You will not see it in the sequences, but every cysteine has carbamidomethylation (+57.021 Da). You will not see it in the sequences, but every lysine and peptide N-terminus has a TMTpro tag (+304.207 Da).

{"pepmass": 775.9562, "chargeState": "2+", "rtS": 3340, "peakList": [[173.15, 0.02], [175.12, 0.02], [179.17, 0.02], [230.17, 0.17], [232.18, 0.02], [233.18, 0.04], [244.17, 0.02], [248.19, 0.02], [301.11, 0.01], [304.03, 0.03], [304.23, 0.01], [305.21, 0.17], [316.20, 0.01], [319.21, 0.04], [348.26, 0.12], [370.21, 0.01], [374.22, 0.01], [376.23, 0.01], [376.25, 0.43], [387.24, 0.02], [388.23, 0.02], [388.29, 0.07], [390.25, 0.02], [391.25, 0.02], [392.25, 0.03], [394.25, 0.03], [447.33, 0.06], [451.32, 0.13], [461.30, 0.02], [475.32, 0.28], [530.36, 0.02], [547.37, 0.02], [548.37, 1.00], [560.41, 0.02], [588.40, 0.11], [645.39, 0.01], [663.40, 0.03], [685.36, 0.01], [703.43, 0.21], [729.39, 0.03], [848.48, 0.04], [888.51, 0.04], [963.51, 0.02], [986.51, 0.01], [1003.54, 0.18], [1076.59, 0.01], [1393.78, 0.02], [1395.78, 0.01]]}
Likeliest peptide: AVLDANDPK
Est. probability: 99%
Mods: only the fixed ones
Calculated monoisotopic mass: 1549.8961 Da
Bond coverage: 7 of 8
Protein: Sterol-4-alpha-carboxylate 3-dehydrogenase, decarboxylating (Nsdhl, Q5PPL3)
Taxon: Rattus norvegicus
Neutral mass: 1549.898 Da
Order not shown by the fragments: A5-N6
Explained peaks:
mz,ion
451.32,y1
548.37,y2
663.40,y3
848.48,y5
963.51,y6
1076.59,y7
376.25,b1
475.32,b2
588.40,b3
703.43,b4
888.51,b6
1003.54,b7
530.36,y2-H2O
645.39,y3-H2O
986.51,b7-NH3
348.26,a1
447.33,a2
560.41,a3
301.11,DAN internal
305.21,whole tag

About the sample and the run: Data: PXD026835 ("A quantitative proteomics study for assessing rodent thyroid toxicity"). Sample from Rattus norvegicus. Recorded for this sample: strain: Wistar (RjHan:WI), male; material: liver; fraction: 1. Digestion: trypsin. Fragmentation by HCD; spectra measured on Q Exactive HF.